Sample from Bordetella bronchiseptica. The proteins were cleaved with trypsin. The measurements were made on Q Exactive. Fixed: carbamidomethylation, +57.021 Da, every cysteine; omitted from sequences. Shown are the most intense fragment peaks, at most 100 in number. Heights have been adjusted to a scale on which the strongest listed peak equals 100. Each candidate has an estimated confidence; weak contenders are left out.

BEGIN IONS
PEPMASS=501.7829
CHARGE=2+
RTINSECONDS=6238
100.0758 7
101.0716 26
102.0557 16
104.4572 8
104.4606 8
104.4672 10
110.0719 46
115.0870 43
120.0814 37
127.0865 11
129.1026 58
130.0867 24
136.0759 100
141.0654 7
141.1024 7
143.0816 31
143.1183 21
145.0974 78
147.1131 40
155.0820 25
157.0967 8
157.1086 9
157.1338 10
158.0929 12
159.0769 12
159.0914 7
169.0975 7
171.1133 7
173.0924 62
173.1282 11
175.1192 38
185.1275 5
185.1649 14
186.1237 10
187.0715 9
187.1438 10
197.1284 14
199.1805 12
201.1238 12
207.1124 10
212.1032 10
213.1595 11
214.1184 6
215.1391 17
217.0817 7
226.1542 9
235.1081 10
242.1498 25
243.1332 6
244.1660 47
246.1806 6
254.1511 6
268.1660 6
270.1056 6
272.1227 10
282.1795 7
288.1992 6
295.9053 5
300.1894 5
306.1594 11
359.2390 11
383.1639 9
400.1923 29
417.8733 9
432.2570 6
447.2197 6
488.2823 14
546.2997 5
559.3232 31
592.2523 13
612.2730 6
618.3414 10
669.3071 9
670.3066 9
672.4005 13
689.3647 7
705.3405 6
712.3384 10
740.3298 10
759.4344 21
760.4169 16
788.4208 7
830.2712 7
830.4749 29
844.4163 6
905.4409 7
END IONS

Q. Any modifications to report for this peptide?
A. No, none to report.

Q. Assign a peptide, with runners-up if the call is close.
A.
1) TAASIAEALR - 99%

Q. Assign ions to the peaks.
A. 145.0974 -> a2+; 173.0924 -> b2+; 175.1192 -> y1+; 559.3232 -> y5+; 830.4749 -> y8+; 155.0820 -> b2-H2O+; 759.4344 -> y7+; 102.0557 -> immonium E; 488.2823 -> y4+; 672.4005 -> y6+; 158.0929 -> y1-NH3+; 359.2390 -> y3+; 272.1227 -> int AEA; 157.1086 -> y1-H2O+; 288.1992 -> y2+

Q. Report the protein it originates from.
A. Photosynthetic apparatus regulatory protein RegA (L490_1043, A0ABR4RE45), residues 33 to 42.

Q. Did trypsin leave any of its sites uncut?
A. No site was missed.

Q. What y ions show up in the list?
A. y1, y2, y3, y4, y5, y6, y7 and y8.